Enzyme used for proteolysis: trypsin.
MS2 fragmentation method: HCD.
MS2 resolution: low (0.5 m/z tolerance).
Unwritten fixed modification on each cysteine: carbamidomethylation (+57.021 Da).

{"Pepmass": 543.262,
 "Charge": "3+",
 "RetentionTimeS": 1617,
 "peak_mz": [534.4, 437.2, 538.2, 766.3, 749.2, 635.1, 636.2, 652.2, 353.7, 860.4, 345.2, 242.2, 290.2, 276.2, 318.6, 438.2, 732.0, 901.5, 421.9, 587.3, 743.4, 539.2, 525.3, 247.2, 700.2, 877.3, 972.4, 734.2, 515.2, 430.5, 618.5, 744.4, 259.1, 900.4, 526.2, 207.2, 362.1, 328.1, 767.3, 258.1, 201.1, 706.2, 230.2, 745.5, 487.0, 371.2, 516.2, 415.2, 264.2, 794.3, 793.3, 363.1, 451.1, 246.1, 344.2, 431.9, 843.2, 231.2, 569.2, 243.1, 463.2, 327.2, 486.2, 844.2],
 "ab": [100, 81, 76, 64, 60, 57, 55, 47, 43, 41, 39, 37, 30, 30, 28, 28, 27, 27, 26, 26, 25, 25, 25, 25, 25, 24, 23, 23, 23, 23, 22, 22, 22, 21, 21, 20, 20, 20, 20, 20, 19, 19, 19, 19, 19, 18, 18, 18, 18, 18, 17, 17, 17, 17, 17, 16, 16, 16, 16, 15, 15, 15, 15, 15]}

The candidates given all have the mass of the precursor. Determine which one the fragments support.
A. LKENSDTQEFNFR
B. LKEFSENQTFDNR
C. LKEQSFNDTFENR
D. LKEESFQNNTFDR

D, that is, LKEESFQNNTFDR. Matches among the b and y ions: 4 for A, 6 for B, 2 for C and 10 for D.

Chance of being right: 99%
Annotated peaks:
m/z 437.2: y3
m/z 538.2: y4
m/z 766.3: y6
m/z 652.2: y5
m/z 242.2: b2
m/z 290.2: y2
m/z 438.2: y3 M+1
m/z 587.3: b5
m/z 539.2: y4 M+1
m/z 767.3: y6 M+1
m/z 371.2: b3
m/z 431.9: b7++
m/z 569.2: b5-H2O